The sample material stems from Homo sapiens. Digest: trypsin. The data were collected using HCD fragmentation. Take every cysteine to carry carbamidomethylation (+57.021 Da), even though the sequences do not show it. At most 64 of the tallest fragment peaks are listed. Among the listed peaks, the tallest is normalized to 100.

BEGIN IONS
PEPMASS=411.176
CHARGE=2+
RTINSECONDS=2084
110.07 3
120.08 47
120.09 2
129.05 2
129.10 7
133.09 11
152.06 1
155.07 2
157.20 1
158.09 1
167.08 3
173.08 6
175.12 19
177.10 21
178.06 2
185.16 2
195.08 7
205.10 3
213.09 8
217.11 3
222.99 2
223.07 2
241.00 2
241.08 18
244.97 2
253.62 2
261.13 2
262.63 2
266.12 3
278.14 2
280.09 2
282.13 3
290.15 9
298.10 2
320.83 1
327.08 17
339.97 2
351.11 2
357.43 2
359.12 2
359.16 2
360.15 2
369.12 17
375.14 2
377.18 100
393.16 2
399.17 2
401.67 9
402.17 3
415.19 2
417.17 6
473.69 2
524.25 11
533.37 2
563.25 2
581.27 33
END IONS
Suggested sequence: [Gln->pyro-Glu]-QEGFSDR
Estimated confidence: firm
PTMs: cyclisation to pyroglutamate on the N-terminus
Elemental formula: C34H48N10O14
Protein: Apoptosis-inducing factor 3 (AIFM3, Q96NN9)
Protein's organism: Homo sapiens
Peaks accounted for:
  175.12 y1+
  290.15 y2+
  377.18 y3+
  524.25 y4+
  262.63 y4++
  581.27 y5+
  241.08 b2+
  298.10 b3+
  158.09 y1-NH3+
  359.16 y3-H2O+
  360.15 y3-NH3+
  253.62 y4-H2O++
  563.25 y5-H2O+
  282.13 y5-H2O++
  223.07 b2-H2O+
  280.09 b3-H2O+
  213.09 a2+
  402.17 prec-H2O++
  177.10 internal GF-CO
  205.10 internal GF
  120.08 immonium F